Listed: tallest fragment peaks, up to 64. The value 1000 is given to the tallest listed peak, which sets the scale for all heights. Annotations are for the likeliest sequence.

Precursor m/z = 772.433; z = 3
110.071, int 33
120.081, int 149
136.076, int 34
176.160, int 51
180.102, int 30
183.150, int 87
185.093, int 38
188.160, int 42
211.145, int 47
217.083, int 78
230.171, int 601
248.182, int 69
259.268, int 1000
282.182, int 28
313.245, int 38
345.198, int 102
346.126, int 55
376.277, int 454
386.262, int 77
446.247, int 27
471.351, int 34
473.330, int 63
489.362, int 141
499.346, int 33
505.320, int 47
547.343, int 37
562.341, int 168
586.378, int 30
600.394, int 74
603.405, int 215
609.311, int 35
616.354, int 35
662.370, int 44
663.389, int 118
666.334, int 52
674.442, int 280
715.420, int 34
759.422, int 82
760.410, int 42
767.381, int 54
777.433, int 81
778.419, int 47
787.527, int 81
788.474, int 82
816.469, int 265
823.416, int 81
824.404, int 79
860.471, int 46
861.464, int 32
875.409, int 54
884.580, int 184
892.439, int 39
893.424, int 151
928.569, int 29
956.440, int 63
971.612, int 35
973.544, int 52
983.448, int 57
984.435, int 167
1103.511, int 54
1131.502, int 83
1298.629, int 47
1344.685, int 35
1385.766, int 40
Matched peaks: 217.083 -> b2 | 230.171 -> whole tag | 282.182 -> internal PLA | 346.126 -> b3 | 376.277 -> y1 | 471.351 -> y2-H2O | 489.362 -> y2 | 586.378 -> y3-NH3 | 600.394 -> internal EIK[TMT6plex] | 603.405 -> y3 | 674.442 -> y4 | 715.420 -> internal DEIK[TMT6plex] | 787.527 -> y5 | 788.474 -> a5 | 816.469 -> b5 | 884.580 -> y6 | 971.612 -> y7 | 1344.685 -> b11
Peptide call: TDEIK[TMT6plex]PSGTGESPLANIK[TMT6plex]
Confidence: 99%
PTMs: a TMT 6/10/11-plex tag on K5 and a TMT 6/10/11-plex tag on K18
Cleavages seen: 10 of 17
Protein match: Leucine--tRNA ligase (leuS, P36430)

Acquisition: The material is from Bacillus subtilis PY79. Recorded for this sample: strain: PY79; material: mature spores; extract: high pH reversed-phase peptide fraction; fraction: 3. Proteins were digested with trypsin. The spectra were recorded on Orbitrap Fusion.